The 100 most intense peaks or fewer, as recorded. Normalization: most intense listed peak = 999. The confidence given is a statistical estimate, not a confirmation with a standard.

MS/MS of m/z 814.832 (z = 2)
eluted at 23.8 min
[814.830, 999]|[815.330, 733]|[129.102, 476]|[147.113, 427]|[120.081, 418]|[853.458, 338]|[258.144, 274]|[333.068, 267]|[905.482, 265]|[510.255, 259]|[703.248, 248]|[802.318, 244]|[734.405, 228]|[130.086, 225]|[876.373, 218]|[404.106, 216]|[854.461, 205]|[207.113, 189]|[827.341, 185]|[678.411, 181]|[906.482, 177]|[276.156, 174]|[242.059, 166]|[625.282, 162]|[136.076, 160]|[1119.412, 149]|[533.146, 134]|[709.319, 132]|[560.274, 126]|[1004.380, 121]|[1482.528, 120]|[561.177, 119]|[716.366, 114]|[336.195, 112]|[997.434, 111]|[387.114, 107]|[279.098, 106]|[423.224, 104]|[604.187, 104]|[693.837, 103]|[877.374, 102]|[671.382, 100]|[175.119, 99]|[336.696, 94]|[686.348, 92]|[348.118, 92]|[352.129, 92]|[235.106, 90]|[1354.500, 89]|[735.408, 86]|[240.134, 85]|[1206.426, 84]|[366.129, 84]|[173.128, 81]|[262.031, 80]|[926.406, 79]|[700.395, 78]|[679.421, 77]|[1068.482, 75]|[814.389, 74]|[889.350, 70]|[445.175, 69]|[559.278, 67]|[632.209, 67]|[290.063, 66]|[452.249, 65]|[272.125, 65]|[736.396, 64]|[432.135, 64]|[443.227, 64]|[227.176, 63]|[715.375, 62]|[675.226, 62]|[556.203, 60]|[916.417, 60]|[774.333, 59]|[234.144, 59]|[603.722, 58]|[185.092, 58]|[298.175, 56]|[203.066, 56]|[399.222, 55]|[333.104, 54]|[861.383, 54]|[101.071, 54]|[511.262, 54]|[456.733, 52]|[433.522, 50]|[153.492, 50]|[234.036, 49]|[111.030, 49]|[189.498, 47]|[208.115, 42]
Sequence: M(ox)C(cam)AAE(-h2o)AAVSDDSFEK
Certainty: 0.75
Not ruled out: other (confidence 0.25)
Precursor neutral mass: 1627.649 Da
Ion assignments: 814.83 [p++] | 815.33 [p++ isotope] | 129.10 [y1-H2O] | 147.11 [y1] | 120.08 [immonium F] | 258.14 [y2-H2O] | 510.26 [y4] | 703.25 [b7] | 802.32 [b8] | 130.09 [y1-NH3] | 827.34 [y7] | 276.16 [y2] | 625.28 [y5] | 1119.41 [b11] | 1004.38 [b10] | 1482.53 [b14] | 561.18 [b5] | 997.43 [y9] | 423.22 [y3] | 1206.43 [b12] | 926.41 [y8] | 1068.48 [y10] | 889.35 [b9] | 632.21 [b6] | 290.06 [b2-H2O] | 432.14 [b4-H2O] | 511.26 [y4 isotope]

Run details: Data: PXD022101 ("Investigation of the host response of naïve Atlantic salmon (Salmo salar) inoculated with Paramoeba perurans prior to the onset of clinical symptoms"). Species: Salmo salar. Sample conditions: material: blood serum. Peptides were produced with trypsin as the protease. These are HCD spectra acquired on Q Exactive.